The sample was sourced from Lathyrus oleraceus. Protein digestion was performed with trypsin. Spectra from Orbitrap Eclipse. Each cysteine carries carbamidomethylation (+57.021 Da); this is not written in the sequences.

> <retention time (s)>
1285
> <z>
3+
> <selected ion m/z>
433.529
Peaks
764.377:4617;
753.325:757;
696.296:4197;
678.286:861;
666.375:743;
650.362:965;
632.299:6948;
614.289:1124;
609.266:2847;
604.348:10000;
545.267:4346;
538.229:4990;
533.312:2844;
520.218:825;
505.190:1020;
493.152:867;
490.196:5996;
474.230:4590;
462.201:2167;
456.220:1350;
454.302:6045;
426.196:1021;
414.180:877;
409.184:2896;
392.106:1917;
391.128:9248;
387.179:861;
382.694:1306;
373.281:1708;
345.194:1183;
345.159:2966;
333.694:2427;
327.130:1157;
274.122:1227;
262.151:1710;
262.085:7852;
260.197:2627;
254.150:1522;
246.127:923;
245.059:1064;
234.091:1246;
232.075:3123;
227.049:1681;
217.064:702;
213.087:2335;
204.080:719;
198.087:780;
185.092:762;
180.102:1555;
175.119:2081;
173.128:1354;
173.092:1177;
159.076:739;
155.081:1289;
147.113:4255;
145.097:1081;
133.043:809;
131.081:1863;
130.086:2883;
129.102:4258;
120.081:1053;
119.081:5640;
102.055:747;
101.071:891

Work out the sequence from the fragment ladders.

Precursor m/z 433.529, charge 3+, neutral mass 1297.565 Da.

y ions: C-terminus first, starting mass water plus a proton (19.018):
y1 175.119: +156.101 = R
y2 262.151: +87.032 = S
y3 409.184: +147.033 = M(+15.99)
y4 538.229: +129.045 = E
y5 609.266: +71.037 = A
y6 696.296: +87.030 = S
From the last y ion to the whole peptide (MH+): 602.28 = residues left unassigned

Start at 1.007 (a proton) and follow the b series from the N-terminus:
b2 262.085: +261.078 = possibly C(+57.02) + T, or M(+15.99) + N (order not shown)
b3 391.128: +129.043 = E
b4 490.196: +99.068 = V

Joining the ladders at b 490.196 and y 696.296: 113.09 = L/I

Result: (261.078 Da)EVLSAEM[+15.9949]SR, incomplete where a mass is shown. Each L may be isoleucine.

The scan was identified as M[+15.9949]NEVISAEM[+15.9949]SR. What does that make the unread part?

M[+15.9949]N weighs 261.078, for the gap of 261.078.
The peptide's calculated mass is 1297.564 Da.

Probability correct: 0.99
Fragment matches:
  102.055 imm. E
  175.119 y(1)
  198.087 b(2)-CH4SO
  234.091 a(2)
  245.059 b(2)-NH3
  262.085 b(2)
  262.151 y(2)
  327.130 b(3)-CH4SO
  391.128 b(3)
  409.184 y(3)
  426.196 b(4)-CH4SO
  462.201 a(4)
  474.230 y(4)-CH4SO
  490.196 b(4)
  520.218 y(4)-H2O
  538.229 y(4)
  545.267 y(5)-CH4SO
  609.266 y(5)
  632.299 y(6)-CH4SO
  678.286 y(6)-H2O
  696.296 y(6)
Looks chimeric with: TCACLLK (2+), giving y(1) 147.113, y(2) 260.197, y(3) 373.281, b(4) 493.152, y(4) 533.312, y(5) 604.348, y(6) 764.377